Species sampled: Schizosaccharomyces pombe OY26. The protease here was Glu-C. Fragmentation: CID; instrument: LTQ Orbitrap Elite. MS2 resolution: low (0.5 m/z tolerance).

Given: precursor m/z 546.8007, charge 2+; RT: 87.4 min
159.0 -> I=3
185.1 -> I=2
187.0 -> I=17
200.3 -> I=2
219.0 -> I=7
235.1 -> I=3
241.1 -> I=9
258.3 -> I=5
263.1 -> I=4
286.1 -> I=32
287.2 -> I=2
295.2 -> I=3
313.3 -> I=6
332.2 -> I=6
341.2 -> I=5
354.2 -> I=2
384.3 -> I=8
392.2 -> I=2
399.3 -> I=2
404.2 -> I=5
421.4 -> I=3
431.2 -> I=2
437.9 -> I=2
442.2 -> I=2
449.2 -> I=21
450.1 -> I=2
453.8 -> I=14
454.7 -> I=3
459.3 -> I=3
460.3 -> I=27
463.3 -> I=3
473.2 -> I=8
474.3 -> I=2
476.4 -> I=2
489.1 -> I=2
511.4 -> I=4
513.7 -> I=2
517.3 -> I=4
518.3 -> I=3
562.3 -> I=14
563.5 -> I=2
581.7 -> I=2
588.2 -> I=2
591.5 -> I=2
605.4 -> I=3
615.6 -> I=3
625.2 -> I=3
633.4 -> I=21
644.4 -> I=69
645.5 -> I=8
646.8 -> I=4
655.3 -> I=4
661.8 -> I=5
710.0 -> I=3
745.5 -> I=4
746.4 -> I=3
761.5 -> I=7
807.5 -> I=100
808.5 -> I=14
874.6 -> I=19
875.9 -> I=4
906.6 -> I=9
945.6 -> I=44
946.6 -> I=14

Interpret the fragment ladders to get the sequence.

The precursor ion (m/z 546.8007, charge 2+) has a neutral mass of 1091.587 Da.

The y series is read from the C-terminus and starts from water plus a proton (19.018):
y2 219.0: +200.0 = possibly A + E, or L/I + S, or T + V
y3 332.2: +113.2 = L/I
y4 460.3: +128.1 = K/Q
y6 644.4: +184.1 = possibly A + L/I, or P + S
y7 807.5: +163.1 = Y
y8 906.6: +99.1 = V
From the last y ion to the intact peptide (MH+): 186.0 = possibly W, or A + D, or E + G, or S + V

b ladder, starting at 1.007 for a proton, read from the N-terminus:
b? 187.0: +186.0 = possibly W, or A + D, or E + G, or S + V
b? 286.1: +99.1 = V
b? 449.2: +163.1 = Y
b? 562.3: +113.1 = L/I
b? 633.4: +71.1 = A
b? 761.5: +128.1 = K/Q
b? 874.6: +113.1 = L/I
b? 945.6: +71.0 = A
(MH+ - H2O) less the final b ion: 129.0 = E

From these steps alone: [186.0]VYLA(K/Q)LAE. Read L as L or I.

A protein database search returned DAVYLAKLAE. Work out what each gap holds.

DA weighs 186.064, for the gap of 186.0.
The whole peptide comes to 1091.586 Da, against 1091.587 measured.

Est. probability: 99%
Peak annotations: 187.0 = b2, 219.0 = y2, 286.1 = b3, 332.2 = y3, 431.2 = b4-H2O, 449.2 = b4, 450.1 = b4 M+1, 453.8 = y8++, 460.3 = y4, 562.3 = b5, 563.5 = b5 M+1, 605.4 = a6, 633.4 = b6, 644.4 = y6, 645.5 = y6 M+1, 761.5 = b7, 807.5 = y7, 808.5 = y7 M+1, 874.6 = b8, 906.6 = y8, 945.6 = b9, 946.6 = b9 M+1